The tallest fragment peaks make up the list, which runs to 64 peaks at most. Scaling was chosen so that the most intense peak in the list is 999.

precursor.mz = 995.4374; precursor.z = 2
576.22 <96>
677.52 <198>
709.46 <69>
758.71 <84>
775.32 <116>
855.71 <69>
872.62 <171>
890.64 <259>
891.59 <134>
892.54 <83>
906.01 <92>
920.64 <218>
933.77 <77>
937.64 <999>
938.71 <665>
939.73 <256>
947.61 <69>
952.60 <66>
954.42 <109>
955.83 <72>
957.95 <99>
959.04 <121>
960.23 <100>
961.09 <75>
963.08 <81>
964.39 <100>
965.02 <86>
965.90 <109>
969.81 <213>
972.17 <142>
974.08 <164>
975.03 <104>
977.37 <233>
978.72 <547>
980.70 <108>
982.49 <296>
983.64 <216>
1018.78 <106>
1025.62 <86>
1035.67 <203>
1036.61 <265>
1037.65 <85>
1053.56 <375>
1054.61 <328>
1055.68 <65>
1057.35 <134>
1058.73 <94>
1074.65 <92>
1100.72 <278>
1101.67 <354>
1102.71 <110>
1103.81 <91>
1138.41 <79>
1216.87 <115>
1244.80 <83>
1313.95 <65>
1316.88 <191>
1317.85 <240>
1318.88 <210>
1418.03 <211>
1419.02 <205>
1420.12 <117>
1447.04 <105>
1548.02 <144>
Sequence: SGGLETETDYPYTGNSNGK
Posterior probability: 90%
Alternatives: n/a
Modified residues: none; Molecular formula: C83H124N22O35; Monoisotopic mass: 1988.8599 Da; Share of listed intensity explained: 34%; Measured neutral mass: 1988.860 Da; Residues the ladder does not order: S1-E7, T8-D9, P11-Y12, T13-K19
Ions assigned:
576.22 <96> ?
677.52 <198> y7
709.46 <69> ?
758.71 <84> ?
775.32 <116> ?
855.71 <69> ?
872.62 <171> b9-H2O
890.64 <259> b9
891.59 <134> b9 isotope
892.54 <83> ?
906.01 <92> ?
920.64 <218> y9-NH3
933.77 <77> ?
937.64 <999> y9
938.71 <665> y9 isotope
939.73 <256> ?
947.61 <69> ?
952.60 <66> ?
954.42 <109> ?
955.83 <72> ?
957.95 <99> ?
959.04 <121> ?
960.23 <100> ?
961.09 <75> ?
963.08 <81> ?
964.39 <100> ?
965.02 <86> ?
965.90 <109> ?
969.81 <213> ?
972.17 <142> ?
974.08 <164> ?
975.03 <104> ?
977.37 <233> ?
978.72 <547> ?
980.70 <108> ?
982.49 <296> ?
983.64 <216> ?
1018.78 <106> ?
1025.62 <86> a10
1035.67 <203> b10-H2O
1036.61 <265> ?
1037.65 <85> ?
1053.56 <375> b10
1054.61 <328> ?
1055.68 <65> ?
1057.35 <134> ?
1058.73 <94> ?
1074.65 <92> ?
1100.72 <278> y10
1101.67 <354> ?
1102.71 <110> ?
1103.81 <91> ?
1138.41 <79> ?
1216.87 <115> ?
1244.80 <83> ?
1313.95 <65> ?
1316.88 <191> y12
1317.85 <240> ?
1318.88 <210> ?
1418.03 <211> ?
1419.02 <205> ?
1420.12 <117> ?
1447.04 <105> ?
1548.02 <144> ?

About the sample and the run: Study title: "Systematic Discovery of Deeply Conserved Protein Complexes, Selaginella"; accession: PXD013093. Sample source (organism): Selaginella moellendorffii. Sample details: run type: fraction series; material: green tissue; extract: native protein extract, size exclusion chromatography; fraction: SEC fraction 26. Protein cleavage by trypsin. Recorded on Orbitrap Fusion Lumos. Fragment tolerance: 0.5 m/z.